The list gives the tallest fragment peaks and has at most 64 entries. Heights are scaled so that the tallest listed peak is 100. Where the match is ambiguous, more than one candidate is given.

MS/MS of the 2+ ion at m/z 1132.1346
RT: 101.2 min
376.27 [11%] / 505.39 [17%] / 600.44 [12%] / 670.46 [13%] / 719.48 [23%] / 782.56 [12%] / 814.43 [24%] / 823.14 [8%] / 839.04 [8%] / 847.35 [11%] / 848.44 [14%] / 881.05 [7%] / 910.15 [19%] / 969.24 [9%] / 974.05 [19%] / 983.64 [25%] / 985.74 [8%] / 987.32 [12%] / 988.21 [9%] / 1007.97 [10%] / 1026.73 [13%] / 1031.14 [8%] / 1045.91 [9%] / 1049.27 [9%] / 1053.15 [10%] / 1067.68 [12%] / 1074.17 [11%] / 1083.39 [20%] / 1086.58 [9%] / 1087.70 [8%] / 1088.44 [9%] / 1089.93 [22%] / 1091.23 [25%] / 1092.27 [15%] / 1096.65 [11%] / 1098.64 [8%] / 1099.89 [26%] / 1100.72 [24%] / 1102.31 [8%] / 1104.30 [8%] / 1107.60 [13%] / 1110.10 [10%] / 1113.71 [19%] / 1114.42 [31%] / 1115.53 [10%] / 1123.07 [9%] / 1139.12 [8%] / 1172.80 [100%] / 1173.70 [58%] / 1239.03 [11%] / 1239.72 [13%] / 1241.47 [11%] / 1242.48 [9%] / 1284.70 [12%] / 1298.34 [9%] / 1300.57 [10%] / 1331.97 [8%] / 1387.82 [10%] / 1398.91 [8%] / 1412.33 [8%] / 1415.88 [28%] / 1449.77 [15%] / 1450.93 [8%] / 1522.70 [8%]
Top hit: [TMT6plex]-IEQVDK[TMT6plex]EDEITEK[TMT6plex]
Probability: 0.99
PTMs: a TMT 6/10/11-plex tag on the N-terminus, a TMT 6/10/11-plex tag on K6 and a TMT 6/10/11-plex tag on K13
Theoretical neutral mass: 2262.2563 Da
Mass error: -0.7 ppm
Share of listed intensity explained: 18%
Source protein: Nucleolar protein 58 (NOP58, Q9Y2X3)
Organism: Homo sapiens
Residues the ladder does not order: I1-Q3, V4-D5, K6-E7, I10-T11
Peak identities:
y1	376.27
y2	505.39
b3	600.44
y4	719.48
b5	814.43
y5	848.44
parent-H2O(2+)	1123.07
b7	1300.57
b8	1415.88
y8	1449.77
y8 M+1	1450.93

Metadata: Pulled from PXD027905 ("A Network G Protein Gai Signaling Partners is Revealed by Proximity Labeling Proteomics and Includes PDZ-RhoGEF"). The sample comes from Homo sapiens. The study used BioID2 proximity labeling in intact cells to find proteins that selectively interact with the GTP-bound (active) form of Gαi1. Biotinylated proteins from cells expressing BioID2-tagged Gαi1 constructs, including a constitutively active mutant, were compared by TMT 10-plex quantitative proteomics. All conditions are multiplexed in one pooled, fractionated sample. The protein sample was treated with trypsin for digestion. The peptide ions were fragmented by CID; the mass spectrometer was Orbitrap Fusion. Low-resolution MS/MS; allow 0.5 m/z on fragment masses.